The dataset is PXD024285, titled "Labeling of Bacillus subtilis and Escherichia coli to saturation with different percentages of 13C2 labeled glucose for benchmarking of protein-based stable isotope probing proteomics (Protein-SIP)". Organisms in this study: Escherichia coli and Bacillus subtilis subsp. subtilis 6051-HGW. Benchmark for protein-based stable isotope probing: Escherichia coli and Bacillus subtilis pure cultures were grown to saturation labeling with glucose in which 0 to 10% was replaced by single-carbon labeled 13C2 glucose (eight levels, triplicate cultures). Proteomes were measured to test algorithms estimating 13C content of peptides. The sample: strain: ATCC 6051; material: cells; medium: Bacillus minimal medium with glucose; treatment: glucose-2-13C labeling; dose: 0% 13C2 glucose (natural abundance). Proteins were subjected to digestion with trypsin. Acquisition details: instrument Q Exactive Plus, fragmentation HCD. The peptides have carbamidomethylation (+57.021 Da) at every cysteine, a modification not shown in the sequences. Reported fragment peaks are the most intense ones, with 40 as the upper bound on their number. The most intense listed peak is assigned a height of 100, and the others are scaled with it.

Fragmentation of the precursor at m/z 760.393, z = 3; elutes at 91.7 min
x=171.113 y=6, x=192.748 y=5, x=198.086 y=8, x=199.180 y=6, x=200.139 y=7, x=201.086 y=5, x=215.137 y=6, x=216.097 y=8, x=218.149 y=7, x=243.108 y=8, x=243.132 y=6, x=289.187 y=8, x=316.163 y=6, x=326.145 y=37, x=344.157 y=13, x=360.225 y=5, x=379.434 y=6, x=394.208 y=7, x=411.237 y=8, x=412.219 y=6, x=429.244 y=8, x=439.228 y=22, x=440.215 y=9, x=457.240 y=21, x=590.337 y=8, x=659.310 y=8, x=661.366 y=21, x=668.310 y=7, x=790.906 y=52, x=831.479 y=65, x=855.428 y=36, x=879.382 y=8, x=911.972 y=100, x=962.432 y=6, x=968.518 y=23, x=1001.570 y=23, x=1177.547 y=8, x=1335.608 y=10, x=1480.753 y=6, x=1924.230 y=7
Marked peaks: [(218.15, "y2 +AK"), (289.19, "y3 +A"), (360.23, "y4 +A"), (590.34, "y6 +MV"), (661.37, "y7 +A"), (831.48, "y9 +GL"), (1001.57, "y11 +GI"), (855.43, "y18++"), (911.97, "y19++ +I"), (968.52, "y20++ +I"), (243.11, "b3 +AGN"), (344.16, "b4 +T"), (457.24, "b5 +I"), (1177.55, "b12"), (1335.61, "b14 +TG"), (200.14, "y2-H2O"), (326.15, "b4-H2O"), (439.23, "b5-H2O"), (440.22, "b5-NH3"), (316.16, "a4"), (429.24, "a5"), (171.11, "int(GI)"), (198.09, "int(NT-H2O)"), (215.14, "int(TI)"), (216.10, "int(NT)")]
Leading candidate: AGNTIIEPTSGNTGIGLAMVAAAK + a sodium ion in place of a proton (+21.982 Da) (site open)
ID confidence: 0.90
Lower-ranked matches: -
Species: Bacillus subtilis
Neutral mass: 2278.157 Da